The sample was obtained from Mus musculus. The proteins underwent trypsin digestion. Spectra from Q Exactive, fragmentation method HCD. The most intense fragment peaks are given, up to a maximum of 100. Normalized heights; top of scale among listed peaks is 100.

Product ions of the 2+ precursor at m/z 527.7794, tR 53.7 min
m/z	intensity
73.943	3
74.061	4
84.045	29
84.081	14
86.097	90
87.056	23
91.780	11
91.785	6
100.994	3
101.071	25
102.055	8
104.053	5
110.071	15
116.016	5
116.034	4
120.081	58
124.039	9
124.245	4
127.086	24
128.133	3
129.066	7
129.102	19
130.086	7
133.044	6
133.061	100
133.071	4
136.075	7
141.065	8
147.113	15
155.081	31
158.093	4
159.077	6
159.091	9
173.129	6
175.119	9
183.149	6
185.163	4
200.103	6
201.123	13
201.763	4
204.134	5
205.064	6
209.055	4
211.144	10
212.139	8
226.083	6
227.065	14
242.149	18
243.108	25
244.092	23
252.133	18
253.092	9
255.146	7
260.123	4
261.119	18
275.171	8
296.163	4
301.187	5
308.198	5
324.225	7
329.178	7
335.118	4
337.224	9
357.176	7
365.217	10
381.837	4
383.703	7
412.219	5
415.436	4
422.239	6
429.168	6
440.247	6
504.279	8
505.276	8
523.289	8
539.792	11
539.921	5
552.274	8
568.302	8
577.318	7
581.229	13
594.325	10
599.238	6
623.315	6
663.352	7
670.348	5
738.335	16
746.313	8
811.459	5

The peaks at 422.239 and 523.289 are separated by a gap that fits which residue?
Observed difference: 101.050. Matching residue: threonine (T). Residue mass: 101.048.

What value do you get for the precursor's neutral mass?
That works out to 1053.544 Da: (m/z − 1.00728) × 2.

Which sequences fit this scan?
GPPLGTASLQN
ID confidence: 0.99

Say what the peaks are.
y1 133.061 | immonium L/I 86.097 | b2 155.081 | immonium Q-NH3 84.045 | immonium Q 101.071 | y2-H2O 243.108 | a2 127.086 | immonium N 87.056 | y2-NH3 244.092 | y2 261.119 | b3 252.133 | b4 365.217 | b7 594.325 | a4 337.224 | b6-H2O 505.276 | b6 523.289 | y3-NH3 357.176 | b5 422.239 | internal PLGTA 440.247 | internal PPL 308.198 | internal TAS 260.123 | immonium T 74.061 | y1-NH3 116.034

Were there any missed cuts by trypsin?
No, none.

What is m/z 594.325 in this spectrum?
Ion b7 is the peak at m/z 594.325: the first 7 residues (GPPLGTA), charge 1+.

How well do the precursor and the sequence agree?
Error -1.2 ppm vs. calculated m/z 527.7800.